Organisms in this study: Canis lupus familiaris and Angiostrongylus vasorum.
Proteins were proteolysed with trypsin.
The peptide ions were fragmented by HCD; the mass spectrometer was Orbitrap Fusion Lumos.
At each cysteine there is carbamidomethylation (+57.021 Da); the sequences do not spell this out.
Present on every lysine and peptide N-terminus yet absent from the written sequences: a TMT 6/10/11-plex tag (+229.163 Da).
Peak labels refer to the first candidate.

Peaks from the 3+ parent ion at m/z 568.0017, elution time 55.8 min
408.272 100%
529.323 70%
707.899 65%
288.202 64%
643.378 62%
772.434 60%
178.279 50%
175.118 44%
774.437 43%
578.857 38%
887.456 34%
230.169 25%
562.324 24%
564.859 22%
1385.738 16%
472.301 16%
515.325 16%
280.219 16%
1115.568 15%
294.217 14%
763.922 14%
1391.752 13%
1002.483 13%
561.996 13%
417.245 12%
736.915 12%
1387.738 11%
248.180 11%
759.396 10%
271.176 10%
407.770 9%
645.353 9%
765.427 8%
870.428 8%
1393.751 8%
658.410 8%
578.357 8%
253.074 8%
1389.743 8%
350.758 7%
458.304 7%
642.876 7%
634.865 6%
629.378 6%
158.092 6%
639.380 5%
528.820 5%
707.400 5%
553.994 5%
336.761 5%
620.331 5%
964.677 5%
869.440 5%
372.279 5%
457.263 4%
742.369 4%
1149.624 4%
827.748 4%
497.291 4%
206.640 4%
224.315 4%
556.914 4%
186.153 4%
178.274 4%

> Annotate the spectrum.
* 175.12 = y_1
* 288.20 = y_2
* 417.25 = y_3
* 645.35 = y_5
* 759.40 = y_6
* 887.46 = y_7
* 1002.48 = y_8
* 1115.57 = y_9
* 294.22 = b_1++
* 350.76 = b_2++
* 408.27 = b_3++
* 472.30 = b_4++
* 529.32 = b_5++
* 578.86 = b_6++
* 643.38 = b_7++
* 707.90 = b_8++
* 158.09 = y_1-NH3
* 271.18 = y_2-NH3
* 742.37 = y_6-NH3
* 869.44 = y_7-H2O
* 870.43 = y_7-NH3
* 634.87 = b_7-NH3++
* 562.00 = precursor-H2O+++
* 562.32 = precursor-NH3+++
* 230.17 = cleaved tag

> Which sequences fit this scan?
KIDQNVEELR
Posterior probability: 99%

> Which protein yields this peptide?
Apolipoprotein A-IV (APOA4, E2RE76, Canis lupus), residues 205 to 214.

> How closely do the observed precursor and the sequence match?
The calculated m/z comes out at 568.0015, for an error of +0.3 ppm.